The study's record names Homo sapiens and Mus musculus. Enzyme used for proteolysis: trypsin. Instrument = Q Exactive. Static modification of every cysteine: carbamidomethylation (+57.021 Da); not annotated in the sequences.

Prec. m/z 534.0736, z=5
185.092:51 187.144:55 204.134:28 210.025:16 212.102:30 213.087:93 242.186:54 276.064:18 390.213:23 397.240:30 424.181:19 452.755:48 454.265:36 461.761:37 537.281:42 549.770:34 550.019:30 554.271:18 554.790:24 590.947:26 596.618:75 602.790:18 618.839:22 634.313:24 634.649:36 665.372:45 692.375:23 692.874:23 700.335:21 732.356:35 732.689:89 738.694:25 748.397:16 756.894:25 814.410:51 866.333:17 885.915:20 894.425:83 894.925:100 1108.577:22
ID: no confident match